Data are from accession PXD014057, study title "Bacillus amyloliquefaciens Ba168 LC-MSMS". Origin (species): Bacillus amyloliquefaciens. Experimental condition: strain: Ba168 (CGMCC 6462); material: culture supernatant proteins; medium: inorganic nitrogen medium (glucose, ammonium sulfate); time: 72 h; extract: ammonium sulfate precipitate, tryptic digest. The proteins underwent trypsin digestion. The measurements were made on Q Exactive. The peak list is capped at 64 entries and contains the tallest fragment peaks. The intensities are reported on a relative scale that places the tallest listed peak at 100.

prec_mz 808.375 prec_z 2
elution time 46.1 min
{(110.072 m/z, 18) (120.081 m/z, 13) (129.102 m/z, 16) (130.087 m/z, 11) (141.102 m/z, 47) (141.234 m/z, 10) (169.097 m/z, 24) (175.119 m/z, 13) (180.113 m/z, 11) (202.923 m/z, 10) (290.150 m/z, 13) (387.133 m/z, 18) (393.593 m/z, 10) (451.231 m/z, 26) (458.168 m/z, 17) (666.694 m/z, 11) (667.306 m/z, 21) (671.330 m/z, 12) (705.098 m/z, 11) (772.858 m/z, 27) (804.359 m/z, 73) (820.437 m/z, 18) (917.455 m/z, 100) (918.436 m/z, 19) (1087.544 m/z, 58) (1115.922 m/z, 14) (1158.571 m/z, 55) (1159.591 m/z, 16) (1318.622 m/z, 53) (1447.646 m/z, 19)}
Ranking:
#1 APEC(cam)AGIIHTDFER, 90%
Modifications: carbamidomethylation on C4
Monoisotopic mass: 1614.7460 Da
Matched intensity: 76%
Bonds covered: 10 of 13
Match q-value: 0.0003
Species: Bacillus amyloliquefaciens
Residues the ladder does not order: G6-I7, T10-D11, F12-E13
Annotation:
| m/z | ion |
|---|---|
| 110.072 | imm. H |
| 120.081 | imm. F |
| 141.102 | a2 |
| 169.097 | b2 |
| 175.119 | y1 |
| 387.133 | int. PEC(cam) |
| 451.231 | y3 |
| 458.168 | b4 |
| 667.306 | y5 |
| 772.858 | y13++ |
| 804.359 | y6 |
| 917.455 | y7 |
| 1087.544 | y9 |
| 1158.571 | y10 |
| 1318.622 | y11 |
| 1447.646 | y12 |